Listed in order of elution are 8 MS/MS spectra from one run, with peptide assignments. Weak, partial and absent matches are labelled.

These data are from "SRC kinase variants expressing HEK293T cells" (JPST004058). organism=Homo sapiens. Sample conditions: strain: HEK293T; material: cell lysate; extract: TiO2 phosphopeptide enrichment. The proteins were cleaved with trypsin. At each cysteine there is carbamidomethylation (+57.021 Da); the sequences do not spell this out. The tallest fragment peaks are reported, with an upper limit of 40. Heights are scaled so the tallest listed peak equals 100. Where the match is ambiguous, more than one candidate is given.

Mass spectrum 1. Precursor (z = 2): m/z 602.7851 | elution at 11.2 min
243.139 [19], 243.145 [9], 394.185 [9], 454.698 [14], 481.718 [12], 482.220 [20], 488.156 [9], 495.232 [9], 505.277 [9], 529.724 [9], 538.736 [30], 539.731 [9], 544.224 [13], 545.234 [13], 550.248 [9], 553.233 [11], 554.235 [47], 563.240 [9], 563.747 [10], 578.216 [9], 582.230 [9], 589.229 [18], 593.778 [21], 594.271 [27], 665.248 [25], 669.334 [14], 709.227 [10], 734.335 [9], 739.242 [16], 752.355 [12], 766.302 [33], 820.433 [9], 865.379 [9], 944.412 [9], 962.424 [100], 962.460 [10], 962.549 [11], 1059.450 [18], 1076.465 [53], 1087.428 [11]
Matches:
  KNPVTSTY[Phospho]SK 99%
Mods: phosphorylation on Y8
Monoisotopic mass: 1203.5537 Da
Intensity explained: 52%
Order taken from the database: T7-S9
Annotation:
243.145	b2
481.718	y8^2
529.724	b9^2
538.736	y9^2
578.216	y4
593.778	precursor-18^2
594.271	precursor-17^2
665.248	y5
766.302	y6
865.379	y7
944.412	y8-18
962.424	y8
1059.450	y9-17
1076.465	y9

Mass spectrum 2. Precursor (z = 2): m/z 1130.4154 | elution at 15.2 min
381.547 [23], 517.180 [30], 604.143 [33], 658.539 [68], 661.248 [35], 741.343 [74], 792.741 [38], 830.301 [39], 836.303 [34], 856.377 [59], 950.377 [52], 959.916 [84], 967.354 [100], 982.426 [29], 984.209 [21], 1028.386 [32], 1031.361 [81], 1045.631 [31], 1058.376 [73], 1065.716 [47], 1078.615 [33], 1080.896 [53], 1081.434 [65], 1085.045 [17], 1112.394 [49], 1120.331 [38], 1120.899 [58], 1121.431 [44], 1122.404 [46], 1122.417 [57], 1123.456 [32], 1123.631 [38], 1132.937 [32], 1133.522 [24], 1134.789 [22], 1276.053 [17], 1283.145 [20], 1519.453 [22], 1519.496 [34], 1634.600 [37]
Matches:
  EDDPSYEQS[Phospho]SGEDDGGHVEK 35%
  EDDPSYEQSS[Phospho]GEDDGGHVEK 20%
  other 45%
These differ only in where the modification sits.
Annotation (first sequence):
741.343	y7
836.303	b7
856.377	y8
1081.434	precursor-98^2
1519.453	b13

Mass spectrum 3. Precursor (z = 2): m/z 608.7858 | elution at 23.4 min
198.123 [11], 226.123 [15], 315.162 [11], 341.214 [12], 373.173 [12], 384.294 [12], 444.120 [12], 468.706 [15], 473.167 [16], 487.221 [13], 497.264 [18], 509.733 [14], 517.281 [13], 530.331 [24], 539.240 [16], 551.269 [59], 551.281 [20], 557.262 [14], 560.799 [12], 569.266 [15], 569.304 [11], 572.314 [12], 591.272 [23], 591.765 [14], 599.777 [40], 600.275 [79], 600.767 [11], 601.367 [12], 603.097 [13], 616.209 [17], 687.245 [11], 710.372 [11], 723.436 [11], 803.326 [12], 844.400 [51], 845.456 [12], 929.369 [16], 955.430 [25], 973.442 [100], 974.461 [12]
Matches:
  DKEY[Phospho]AEIIR 99%
Mods: phosphorylation on Y4
Monoisotopic mass: 1215.5537 Da
Intensity explained: 59%
Order taken from the database: E6-I7, I8-R9
Annotation:
226.123	b2-18
373.173	b3
444.120	int. EY[Phospho]A
487.221	y7^2
530.331	y4
551.269	y8^2
599.777	precursor-18^2
600.275	precursor-17^2
601.367	y5
616.209	b4
687.245	b5
844.400	y6
929.369	b7
955.430	y7-18
973.442	y7

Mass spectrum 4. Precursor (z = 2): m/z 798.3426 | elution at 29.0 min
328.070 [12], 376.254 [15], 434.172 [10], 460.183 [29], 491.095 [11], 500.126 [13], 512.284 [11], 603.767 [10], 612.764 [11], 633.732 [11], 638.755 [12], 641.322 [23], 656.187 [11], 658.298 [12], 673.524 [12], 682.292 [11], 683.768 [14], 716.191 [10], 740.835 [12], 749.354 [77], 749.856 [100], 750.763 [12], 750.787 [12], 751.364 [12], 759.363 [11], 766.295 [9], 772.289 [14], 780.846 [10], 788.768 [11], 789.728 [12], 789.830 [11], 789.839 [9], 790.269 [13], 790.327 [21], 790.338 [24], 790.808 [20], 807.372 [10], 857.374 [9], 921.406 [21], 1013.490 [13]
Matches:
  [Gln->pyro-Glu]-QNFSSQS[Phospho]LEHVEK 85%
  other 15%
Mods: cyclisation to pyroglutamate on the N-terminus and phosphorylation on S7
Monoisotopic mass: 1594.6665 Da
Intensity explained: 46%
Order taken from the database: Q1-S4, S5-Q6, S7-L8, H10-K13
Annotation:
460.183	b4
512.284	y4
603.767	y10-17^2
641.322	y5
749.354	precursor-98^2
749.856	precursor-98^2 iso1
789.830	precursor-17^2
790.327	precursor-17^2 iso1
857.374	b8-98
921.406	y7

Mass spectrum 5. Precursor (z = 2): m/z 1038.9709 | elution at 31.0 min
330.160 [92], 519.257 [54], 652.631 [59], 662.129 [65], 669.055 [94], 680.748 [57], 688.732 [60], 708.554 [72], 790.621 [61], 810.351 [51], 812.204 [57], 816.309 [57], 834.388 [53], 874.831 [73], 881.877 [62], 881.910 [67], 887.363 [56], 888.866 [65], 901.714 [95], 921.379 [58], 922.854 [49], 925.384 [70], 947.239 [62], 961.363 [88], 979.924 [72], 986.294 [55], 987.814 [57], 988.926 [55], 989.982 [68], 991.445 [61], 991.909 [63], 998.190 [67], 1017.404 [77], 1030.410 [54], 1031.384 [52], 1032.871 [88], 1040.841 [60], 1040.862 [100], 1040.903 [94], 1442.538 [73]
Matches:
  LSDTTEYQPILSSYS[Phospho]HR 25%
  LSDTTEYQPILSS[Phospho]YSHR 15%
  LSDTTEYQPILS[Phospho]SYSHR 10%
  LSDTTEYQPILSSY[Phospho]SHR 5%
  other 45%
These differ only in where the modification sits.
Annotation (first sequence):
810.351	b7
816.309	y6
921.379	b8-17
989.982	precursor-98^2

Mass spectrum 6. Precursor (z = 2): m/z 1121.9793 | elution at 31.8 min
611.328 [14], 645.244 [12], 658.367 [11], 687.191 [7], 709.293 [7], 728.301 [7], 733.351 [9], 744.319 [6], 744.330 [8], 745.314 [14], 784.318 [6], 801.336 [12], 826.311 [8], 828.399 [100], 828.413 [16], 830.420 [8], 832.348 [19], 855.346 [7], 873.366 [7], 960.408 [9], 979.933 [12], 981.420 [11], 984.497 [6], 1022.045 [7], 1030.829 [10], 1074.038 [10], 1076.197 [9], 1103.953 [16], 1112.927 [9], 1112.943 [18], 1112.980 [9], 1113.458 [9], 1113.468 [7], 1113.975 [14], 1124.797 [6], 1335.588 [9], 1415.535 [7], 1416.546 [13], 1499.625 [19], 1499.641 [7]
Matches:
  AENNSEVGASGY[Phospho]GVPGPTWDR 80%
  AENNSEVGAS[Phospho]GYGVPGPTWDR 10%
These differ only in where the modification sits.
Annotation (first sequence):
645.244	b6
744.319	b7
784.318	b8-17
801.336	b8
828.399	y7
855.346	b9-17
984.497	y9
1112.980	precursor-18^2
1113.458	precursor-17^2
1415.535	b14
1499.625	y14

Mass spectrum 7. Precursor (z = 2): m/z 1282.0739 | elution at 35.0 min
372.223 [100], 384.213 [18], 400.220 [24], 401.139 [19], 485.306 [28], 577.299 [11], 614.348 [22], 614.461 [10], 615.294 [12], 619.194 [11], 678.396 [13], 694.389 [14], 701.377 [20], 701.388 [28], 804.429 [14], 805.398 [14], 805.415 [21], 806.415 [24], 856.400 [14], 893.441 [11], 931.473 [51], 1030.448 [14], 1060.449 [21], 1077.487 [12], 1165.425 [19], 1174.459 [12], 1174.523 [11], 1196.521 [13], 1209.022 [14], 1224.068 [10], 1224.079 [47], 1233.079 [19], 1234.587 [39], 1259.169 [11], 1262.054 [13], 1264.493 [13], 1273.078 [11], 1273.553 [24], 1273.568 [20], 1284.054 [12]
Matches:
  TAVQYIES[Phospho]SDSEEIETSELPQK 30%
  TAVQYIESS[Phospho]DSEEIETSELPQK 30%
  TAVQYIESSDS[Phospho]EEIETSELPQK 15%
  TAVQY[Phospho]IESSDSEEIETSELPQK 10%
These differ only in where the modification sits.
Annotation (first sequence):
372.223	y3
400.220	b4
485.306	y4
614.348	y5
701.388	y6
805.415	b7
931.473	y8
1174.459	b10
1233.079	precursor-98^2
1273.078	precursor-18^2
1273.553	precursor-17^2

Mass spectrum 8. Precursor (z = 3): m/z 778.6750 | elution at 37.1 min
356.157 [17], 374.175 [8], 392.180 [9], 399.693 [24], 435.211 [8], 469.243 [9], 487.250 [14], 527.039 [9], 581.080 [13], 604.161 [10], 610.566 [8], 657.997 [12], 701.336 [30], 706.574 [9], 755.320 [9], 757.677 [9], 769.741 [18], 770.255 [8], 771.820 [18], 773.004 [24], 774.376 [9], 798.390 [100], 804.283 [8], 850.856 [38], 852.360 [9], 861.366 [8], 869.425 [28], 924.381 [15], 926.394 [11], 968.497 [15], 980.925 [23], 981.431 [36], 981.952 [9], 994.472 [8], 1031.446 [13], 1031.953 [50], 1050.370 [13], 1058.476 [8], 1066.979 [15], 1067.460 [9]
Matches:
  NSATLFSASDY[Phospho]EVAPPEYHR 98%
Mods: phosphorylation on Y11
Monoisotopic mass: 2333.0002 Da
Intensity explained: 64%
Order taken from the database: N1-S2, S7-A8, S9-E12, P16-R20
Annotation:
356.157	b4-18
399.693	y6^2
435.211	y7^2
469.243	b5-18
487.250	b5
701.336	y5
771.820	y12^2
773.004	precursor-17^3
774.376	b8-18
798.390	y6
850.856	y14^2
869.425	y7
924.381	y15^2
968.497	y8
980.925	y16^2
981.431	y16^2 iso1
1031.446	y17^2
1058.476	y18-17^2
1066.979	y18^2